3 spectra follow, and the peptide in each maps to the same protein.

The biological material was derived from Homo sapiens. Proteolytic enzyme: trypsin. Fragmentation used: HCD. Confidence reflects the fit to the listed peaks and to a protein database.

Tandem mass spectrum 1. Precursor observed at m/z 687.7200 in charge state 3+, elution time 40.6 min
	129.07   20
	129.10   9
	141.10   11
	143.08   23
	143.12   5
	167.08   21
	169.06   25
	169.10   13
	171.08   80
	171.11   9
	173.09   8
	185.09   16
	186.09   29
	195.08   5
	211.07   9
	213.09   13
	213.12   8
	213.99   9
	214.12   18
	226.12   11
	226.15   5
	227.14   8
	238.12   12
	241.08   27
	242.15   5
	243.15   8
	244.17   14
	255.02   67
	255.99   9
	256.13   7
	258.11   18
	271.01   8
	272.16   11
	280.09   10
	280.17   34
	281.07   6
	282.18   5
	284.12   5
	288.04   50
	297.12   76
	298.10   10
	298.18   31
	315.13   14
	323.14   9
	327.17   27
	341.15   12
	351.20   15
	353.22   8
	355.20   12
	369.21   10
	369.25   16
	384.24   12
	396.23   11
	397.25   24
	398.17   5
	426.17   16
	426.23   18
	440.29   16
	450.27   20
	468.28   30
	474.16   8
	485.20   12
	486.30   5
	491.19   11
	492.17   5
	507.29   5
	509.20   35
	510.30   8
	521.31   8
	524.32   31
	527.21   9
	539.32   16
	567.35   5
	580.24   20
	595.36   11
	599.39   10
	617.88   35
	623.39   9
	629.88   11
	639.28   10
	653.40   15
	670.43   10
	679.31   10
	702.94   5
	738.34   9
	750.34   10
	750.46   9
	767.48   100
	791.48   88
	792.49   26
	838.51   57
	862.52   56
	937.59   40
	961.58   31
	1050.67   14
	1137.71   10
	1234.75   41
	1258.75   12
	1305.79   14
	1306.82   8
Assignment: (ac)-QGQETAVAPSLVAPALNKPK (prob. 0.99)
Annotation: 129.10 (y1-H2O); 143.08 (a1); 171.08 (b1); 211.07 (b2-NH3); 226.15 (y2-H2O); 227.14 (y2-NH3); 238.12 (APS-H2O internal); 242.15 (AVA internal); 244.17 (y2); 256.13 (APS internal); 272.16 (TAV internal); 280.17 (PSL-H2O internal); 282.18 (PAL internal); 297.12 (GQE-H2O internal); 298.18 (PSL internal); 315.13 (GQE internal); 353.22 (APAL internal); 355.20 (VAPS internal); 369.21 (APSL internal); 384.24 (y7^2+); 397.25 (PSLV internal); 468.28 (PSLVA internal); 485.20 (b4); 486.30 (y4); 524.32 (PALNK internal); 599.39 (y5); 617.88 (y12^2+); 639.28 (b6-H2O); 653.40 (y13^2+); 670.43 (y6); 702.94 (y14^2+); 738.34 (b7-H2O); 750.46 (y7-NH3); 767.48 (y7); 838.51 (y8); 937.59 (y9); 1050.67 (y10); 1137.71 (y11); 1234.75 (y12); 1305.79 (y13)

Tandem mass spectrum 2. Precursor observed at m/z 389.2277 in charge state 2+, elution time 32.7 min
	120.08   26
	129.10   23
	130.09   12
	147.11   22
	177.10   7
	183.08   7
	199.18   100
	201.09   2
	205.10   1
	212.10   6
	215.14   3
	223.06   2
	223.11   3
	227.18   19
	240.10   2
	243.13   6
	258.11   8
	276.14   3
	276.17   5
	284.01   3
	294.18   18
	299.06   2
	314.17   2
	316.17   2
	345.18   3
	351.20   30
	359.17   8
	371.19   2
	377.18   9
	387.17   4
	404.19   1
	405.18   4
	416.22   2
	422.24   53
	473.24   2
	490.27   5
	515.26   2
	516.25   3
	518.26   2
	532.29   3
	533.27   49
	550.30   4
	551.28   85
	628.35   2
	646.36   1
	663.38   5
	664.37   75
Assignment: ILQ(deam)AGFK (prob. 0.90)
Annotation: 120.08 (imm. F); 129.10 (y1-H2O); 130.09 (y1-NH3); 147.11 (y1); 177.10 (GF-CO internal); 199.18 (a2); 201.09 (Q(deam)A internal); 205.10 (GF internal); 215.14 (LQ(deam)-CO internal); 227.18 (b2); 243.13 (LQ(deam) internal); 258.11 (Q(deam)AG internal); 276.14 (AGF internal); 276.17 (y2-H2O); 294.18 (y2); 314.17 (LQ(deam)A internal); 351.20 (y3); 371.19 (LQ(deam)AG internal); 405.18 (Q(deam)AGF internal); 422.24 (y4); 551.28 (y5); 664.37 (y6)

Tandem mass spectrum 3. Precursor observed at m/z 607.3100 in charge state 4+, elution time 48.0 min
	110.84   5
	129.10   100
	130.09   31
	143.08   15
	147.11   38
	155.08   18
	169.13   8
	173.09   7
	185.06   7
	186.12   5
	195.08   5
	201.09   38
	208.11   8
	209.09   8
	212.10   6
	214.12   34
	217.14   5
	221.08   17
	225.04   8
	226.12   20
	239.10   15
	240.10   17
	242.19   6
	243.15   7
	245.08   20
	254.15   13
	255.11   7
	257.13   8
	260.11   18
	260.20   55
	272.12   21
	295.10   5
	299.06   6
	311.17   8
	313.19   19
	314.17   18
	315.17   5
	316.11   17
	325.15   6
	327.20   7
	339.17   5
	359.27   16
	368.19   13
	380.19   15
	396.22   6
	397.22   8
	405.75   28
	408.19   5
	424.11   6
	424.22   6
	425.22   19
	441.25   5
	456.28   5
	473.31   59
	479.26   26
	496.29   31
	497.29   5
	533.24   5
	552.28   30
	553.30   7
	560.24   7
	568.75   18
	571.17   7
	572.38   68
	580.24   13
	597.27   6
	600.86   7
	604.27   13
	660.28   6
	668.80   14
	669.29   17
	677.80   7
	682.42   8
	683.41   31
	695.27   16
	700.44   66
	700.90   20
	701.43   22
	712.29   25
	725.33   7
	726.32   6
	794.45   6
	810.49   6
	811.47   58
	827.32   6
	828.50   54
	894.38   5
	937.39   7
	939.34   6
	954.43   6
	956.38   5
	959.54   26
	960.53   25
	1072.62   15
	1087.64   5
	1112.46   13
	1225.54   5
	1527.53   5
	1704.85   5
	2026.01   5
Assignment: KNPGVGNGDDEAAELMQQVNVLK (prob. 0.90)
Annotation: 129.10 (y1-H2O); 130.09 (y1-NH3); 143.08 (AA internal); 147.11 (y1); 155.08 (PG internal); 173.09 (EA-CO internal); 186.12 (VN-CO internal); 201.09 (EA internal); 212.10 (NP internal); 214.12 (VN internal); 226.12 (b2-NH3); 242.19 (y2-H2O); 243.15 (b2); 245.08 (DE internal); 254.15 (PGV internal); 257.13 (QQ internal); 260.11 (MQ internal); 260.20 (y2); 272.12 (EAA internal); 311.17 (PGVG internal); 313.19 (VNV internal); 314.17 (AEL internal); 316.11 (DEA internal); 327.20 (NVL internal); 359.27 (y3); 368.19 (NPGV internal); 380.19 (b4-NH3); 397.22 (b4); 425.22 (PGVGN internal); 441.25 (QVNV internal); 456.28 (y4-NH3); 473.31 (y4); 479.26 (b5-NH3); 496.29 (b5); 533.24 (b11-H2O^2+); 553.30 (b6); 568.75 (b12-H2O^2+); 572.38 (y5); 604.27 (b13-H2O^2+); 668.80 (b14-H2O^2+); 669.29 (b14-NH3^2+); 677.80 (b14^2+); 683.41 (y6-NH3); 700.44 (y6); 725.33 (b15-H2O^2+); 811.47 (y7-NH3); 828.50 (y7); 937.39 (b10-NH3); 954.43 (b10); 959.54 (y8); 1072.62 (y9); 1225.54 (b13)

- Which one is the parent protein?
  Microtubule-associated protein RP/EB family member 1 (MAPRE1, Q15691).

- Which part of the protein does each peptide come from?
  ILQAGFK (77-83), QGQETAVAPSLVAPALNKPK (131-150), KNPGVGNGDDEAAELMQQVNVLK (182-204).

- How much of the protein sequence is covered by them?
  50 out of 268 residues (19%).